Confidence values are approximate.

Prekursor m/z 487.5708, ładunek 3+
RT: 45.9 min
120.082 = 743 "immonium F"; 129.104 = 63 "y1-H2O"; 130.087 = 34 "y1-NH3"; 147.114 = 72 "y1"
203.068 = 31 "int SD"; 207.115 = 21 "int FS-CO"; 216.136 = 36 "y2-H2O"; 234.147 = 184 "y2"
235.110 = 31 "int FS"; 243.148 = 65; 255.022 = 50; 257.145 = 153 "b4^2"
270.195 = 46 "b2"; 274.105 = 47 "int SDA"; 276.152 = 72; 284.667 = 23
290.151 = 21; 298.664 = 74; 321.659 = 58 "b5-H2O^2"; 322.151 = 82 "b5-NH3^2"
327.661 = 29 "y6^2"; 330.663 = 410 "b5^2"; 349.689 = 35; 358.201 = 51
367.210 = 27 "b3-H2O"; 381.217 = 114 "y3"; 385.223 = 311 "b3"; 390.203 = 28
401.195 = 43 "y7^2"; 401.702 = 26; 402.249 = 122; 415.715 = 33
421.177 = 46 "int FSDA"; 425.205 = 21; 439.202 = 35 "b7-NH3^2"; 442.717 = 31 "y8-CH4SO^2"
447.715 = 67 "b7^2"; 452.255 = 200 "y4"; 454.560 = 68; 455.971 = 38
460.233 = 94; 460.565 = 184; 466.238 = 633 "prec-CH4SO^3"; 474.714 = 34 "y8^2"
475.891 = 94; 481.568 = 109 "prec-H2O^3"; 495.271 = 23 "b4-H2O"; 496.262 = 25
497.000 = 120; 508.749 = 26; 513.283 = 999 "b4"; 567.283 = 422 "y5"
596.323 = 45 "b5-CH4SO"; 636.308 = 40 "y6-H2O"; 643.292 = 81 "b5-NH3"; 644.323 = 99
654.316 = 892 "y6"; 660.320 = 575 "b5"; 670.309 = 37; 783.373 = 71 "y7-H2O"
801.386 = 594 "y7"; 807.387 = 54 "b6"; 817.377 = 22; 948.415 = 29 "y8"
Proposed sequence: RLDQM[Oxidation]FSDAFSK (confidence 99%)
Modifications: oxidation on M5 | Explained intensity: 84% | Residues the ladder does not order: R1-L2

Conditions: Sample species: Homo sapiens. Digestion enzyme: trypsin. The spectra were recorded with HCD fragmentation.